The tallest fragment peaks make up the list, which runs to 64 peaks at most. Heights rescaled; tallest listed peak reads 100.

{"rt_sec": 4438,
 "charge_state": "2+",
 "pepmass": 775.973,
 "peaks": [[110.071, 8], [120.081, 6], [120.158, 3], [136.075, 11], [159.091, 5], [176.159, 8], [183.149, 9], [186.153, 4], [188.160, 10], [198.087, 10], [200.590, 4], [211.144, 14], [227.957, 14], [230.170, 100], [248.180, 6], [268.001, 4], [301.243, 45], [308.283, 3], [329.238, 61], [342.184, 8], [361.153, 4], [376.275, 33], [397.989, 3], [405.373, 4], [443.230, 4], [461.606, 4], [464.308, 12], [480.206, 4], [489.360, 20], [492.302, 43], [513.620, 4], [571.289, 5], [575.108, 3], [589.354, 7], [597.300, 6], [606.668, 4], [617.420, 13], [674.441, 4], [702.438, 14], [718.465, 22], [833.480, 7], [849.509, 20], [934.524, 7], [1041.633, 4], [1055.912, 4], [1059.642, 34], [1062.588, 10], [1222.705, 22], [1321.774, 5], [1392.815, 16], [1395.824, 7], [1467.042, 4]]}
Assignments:
376.275	y1
489.360	y2
617.420	y3
718.465	y4
849.509	y5
1059.642	y7
1222.705	y8
329.238	b1
492.302	b2
589.354	b3
702.438	b4
833.480	b5
934.524	b6
1062.588	b7
1041.633	y7-18
301.243	a1
464.308	a2
674.441	a4
183.149	internal PL-28
211.144	internal PL
342.184	internal PLM
361.153	internal MTQ
443.230	internal PLMT
571.289	internal PLMTQ
136.075	immonium Y
230.170	whole tag
Putative peptide: (+229.16)-VYPLMTQIK(+229.16) (prob. 0.99)
Modified residues: a TMT 6/10/11-plex tag on the N-terminus and a TMT 6/10/11-plex tag on K9
Monoisotopic mass: 1549.9308 Da
Share of listed intensity explained: 78%
Source protein: FI02892p (Marc, A1Z803)
Protein positions: 107-115
Organism: Drosophila melanogaster
Precursor neutral mass: 1549.931 Da
Order taken from the database: none

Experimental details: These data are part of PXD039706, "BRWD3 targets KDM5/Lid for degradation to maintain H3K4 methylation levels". The sample was prepared from Drosophila melanogaster. Sample details: material: embryos; time: 18-24 h after egg laying; extract: anti-HA immunoprecipitation; mixed conditions: BRWD3-HA IP and Oregon-R control IP, 3 replicates each. Digestion of the proteins employed trypsin. Spectra were recorded on Orbitrap Fusion using HCD fragmentation.